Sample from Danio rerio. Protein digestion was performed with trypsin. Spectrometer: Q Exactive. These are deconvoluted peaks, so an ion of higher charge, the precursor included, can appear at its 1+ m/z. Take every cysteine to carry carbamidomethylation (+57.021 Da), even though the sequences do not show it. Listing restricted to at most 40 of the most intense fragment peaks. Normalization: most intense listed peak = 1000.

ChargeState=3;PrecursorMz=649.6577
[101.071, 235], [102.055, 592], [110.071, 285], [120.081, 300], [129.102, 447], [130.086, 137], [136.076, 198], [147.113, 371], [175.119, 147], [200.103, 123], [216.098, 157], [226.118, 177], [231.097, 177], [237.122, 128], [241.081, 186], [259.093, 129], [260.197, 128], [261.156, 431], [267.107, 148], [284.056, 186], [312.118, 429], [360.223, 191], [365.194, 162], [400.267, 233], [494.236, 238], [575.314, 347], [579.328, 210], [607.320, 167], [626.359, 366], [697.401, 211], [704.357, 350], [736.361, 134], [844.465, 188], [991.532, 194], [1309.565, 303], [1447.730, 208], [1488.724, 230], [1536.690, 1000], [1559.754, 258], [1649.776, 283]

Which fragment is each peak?
y1 147.113 | y3 400.267 | y5 626.359 | y6 697.401 | y7 844.465 | y8 991.532 | y12 1447.730 | b2 259.093 | y1-H2O 129.102 | y1-NH3 130.086 | b2-H2O 241.081 | b3-H2O 312.118 | a1 102.055 | a2 231.097 | internal QFFA 494.236 | immonium Q 101.071 | immonium F 120.081

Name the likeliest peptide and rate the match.
EEAAVAQEQFFAPEPRK
Confidence in the match: high, 99%

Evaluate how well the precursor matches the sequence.
The deviation from the calculated m/z of 649.6584 is -1.1 ppm.

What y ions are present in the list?
y1, y3, y5, y6, y7, y8 and y12.